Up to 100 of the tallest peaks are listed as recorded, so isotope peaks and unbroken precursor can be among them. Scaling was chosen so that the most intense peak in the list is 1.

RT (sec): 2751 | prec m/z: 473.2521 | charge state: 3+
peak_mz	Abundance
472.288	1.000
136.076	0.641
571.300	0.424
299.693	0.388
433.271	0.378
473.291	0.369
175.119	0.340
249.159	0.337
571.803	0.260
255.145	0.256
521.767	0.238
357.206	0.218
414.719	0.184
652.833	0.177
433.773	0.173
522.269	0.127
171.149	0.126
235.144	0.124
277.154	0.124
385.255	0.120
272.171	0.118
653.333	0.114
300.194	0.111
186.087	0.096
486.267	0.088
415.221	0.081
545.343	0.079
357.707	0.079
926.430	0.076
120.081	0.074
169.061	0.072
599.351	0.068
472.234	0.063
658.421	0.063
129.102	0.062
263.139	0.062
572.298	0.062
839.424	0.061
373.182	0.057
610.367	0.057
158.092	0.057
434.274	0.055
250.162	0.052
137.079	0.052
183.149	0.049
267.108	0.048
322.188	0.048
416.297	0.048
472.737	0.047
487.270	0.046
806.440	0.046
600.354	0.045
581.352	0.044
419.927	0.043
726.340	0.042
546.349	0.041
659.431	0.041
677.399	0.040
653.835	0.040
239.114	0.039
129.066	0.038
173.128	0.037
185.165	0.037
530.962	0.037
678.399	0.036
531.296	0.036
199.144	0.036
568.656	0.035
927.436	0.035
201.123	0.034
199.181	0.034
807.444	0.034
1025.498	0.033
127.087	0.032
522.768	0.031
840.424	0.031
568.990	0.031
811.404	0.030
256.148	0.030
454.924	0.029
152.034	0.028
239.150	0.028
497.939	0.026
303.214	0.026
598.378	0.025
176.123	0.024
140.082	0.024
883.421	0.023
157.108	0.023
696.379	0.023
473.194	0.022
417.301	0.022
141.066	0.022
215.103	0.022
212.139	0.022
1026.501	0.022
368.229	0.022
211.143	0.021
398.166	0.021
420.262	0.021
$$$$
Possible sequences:
#1 IYVVDDDGRPLR (0.99)
Mods: none
Mass error: -1.2 ppm
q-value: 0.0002
From protein: Hsp16-like protein (PTSG_01546, F2U0N4)
Position in protein: 523-534
Taxon: Salpingoeca rosetta
Measured neutral mass: 1416.734 Da
Fragment matches:
136.08  Y immonium
137.08  Y immonium iso1
157.11  y1-H2O
158.09  y1-NH3
171.15  int. VV-CO
175.12  y1
176.12  y1 iso1
183.15  int. PL-CO
199.14  int. VV
211.14  int. PL
215.10  int. VD
235.14  int. YV-CO
249.16  a2
250.16  a2 iso1
263.14  int. YV
277.15  b2
299.69  y5 2+
300.19  y5 2+ iso1
357.21  y6 2+
357.71  y6 2+ iso1
368.23  y3-NH3
385.26  y3
414.72  y7 2+
415.22  y7 2+ iso1
521.77  y9 2+
522.27  y9 2+ iso1
522.77  y9 2+ iso2
571.30  y10 2+
571.80  y10 2+ iso1
581.35  y5-NH3
598.38  y5
652.83  y11 2+
653.33  y11 2+ iso1
653.84  y11 2+ iso2
696.38  y6-NH3
811.40  y7-NH3
926.43  y8-NH3
927.44  y8-NH3 iso1
1025.50  y9-NH3
1026.50  y9-NH3 iso1

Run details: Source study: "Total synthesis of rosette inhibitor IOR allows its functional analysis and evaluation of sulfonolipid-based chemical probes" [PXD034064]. The sample was digested using trypsin.